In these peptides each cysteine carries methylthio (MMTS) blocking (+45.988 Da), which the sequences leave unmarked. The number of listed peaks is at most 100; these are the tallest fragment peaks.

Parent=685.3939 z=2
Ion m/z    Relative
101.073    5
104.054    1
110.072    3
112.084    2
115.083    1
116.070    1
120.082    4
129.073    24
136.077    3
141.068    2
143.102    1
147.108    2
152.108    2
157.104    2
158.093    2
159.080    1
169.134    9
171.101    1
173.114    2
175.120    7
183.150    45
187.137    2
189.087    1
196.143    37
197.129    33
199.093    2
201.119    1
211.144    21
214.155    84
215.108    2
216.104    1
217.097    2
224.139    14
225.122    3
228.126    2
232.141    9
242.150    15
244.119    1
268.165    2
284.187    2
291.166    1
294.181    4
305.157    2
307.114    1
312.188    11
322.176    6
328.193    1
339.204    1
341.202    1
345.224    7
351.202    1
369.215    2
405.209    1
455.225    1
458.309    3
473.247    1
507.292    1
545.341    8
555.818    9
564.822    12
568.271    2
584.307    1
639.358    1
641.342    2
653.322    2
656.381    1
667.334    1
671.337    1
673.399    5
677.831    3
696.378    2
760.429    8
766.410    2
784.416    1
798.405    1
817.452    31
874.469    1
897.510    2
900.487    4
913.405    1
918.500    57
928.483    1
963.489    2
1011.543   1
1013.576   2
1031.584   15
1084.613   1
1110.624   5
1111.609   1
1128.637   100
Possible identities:
- QIPLTGSQSIIGR (99%)
Mods: none | Formula: C59H104N18O19 | Mass error: +0.5 ppm | Bonds covered: 11 of 12 | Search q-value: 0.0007
Peak identities:
m/z 101.073: a1
m/z 158.093: y1-NH3
m/z 175.120: y1
m/z 183.150: IP-CO internal
m/z 211.144: IP internal
m/z 214.155: a2
m/z 224.139: b2-H2O
m/z 225.122: b2-NH3
m/z 232.141: y2
m/z 242.150: b2
m/z 322.176: b3-NH3
m/z 339.204: b3
m/z 345.224: y3
m/z 369.215: PLTG internal
m/z 458.309: y4
m/z 507.292: y10-H2O(2+)
m/z 545.341: y5
m/z 555.818: y11-H2O(2+)
m/z 564.822: y11(2+)
m/z 584.307: PLTGSQ internal
m/z 673.399: y6
m/z 760.429: y7
m/z 817.452: y8
m/z 900.487: y9-H2O
m/z 918.500: y9
m/z 1013.576: y10-H2O
m/z 1031.584: y10
m/z 1110.624: y11-H2O
m/z 1111.609: y11-NH3
m/z 1128.637: y11

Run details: Sample organism: Solanum tuberosum. The study compares tuber proteomes of potato cultivars and diploid Solanum hybrid clones that are highly resistant or susceptible to the soft-rot bacterium Dickeya solani. Tubers were wounded and inoculated with bacteria, mock-inoculated with water, or left intact, and sampled 8 hours later for label-free proteomics. Sample details: material: tuber tissue. Enzyme used for proteolysis: trypsin. Instrument: Q Exactive.